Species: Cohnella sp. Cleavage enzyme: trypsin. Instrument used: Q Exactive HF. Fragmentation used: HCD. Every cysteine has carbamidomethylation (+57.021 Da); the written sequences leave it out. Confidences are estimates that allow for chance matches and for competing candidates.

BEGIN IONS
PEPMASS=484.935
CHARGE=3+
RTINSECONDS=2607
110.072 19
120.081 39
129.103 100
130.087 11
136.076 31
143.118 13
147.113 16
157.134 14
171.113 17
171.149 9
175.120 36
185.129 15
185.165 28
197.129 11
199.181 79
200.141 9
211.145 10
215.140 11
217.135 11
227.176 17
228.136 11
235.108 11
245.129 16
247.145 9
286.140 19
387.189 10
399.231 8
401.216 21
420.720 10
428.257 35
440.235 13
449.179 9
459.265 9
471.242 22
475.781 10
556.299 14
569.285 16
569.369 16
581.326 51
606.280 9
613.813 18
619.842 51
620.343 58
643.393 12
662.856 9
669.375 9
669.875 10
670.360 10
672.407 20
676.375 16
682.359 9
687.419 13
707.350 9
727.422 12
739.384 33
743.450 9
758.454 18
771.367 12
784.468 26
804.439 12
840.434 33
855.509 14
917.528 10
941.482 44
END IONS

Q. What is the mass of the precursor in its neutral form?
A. The neutral mass is 1451.783 Da, from (m/z − 1.00728) × 3.

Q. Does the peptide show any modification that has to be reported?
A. No, nothing to report.

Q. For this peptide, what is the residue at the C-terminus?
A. Arginine (R).

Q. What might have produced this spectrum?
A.
  IIDGITTGLEQHR | near certain

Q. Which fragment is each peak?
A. H immonium 110.072, y1 175.120, a2 199.181, b2 227.176, int(IDG) 286.140, int(DGIT) 387.189, b4 399.231, y7^2 420.720, y3 440.235, y8^2 471.242, y10^2 556.299, y4 569.285, y11^2 613.813, y12^2 670.360, y5 682.359, y6 739.384, y7 840.434, y8 941.482
Probable co-eluting peptide: KYPFIQFKPER, charge 3, m/z 484.94; its peaks: y3 401.216, y5 676.375, y6 804.439, y7 917.528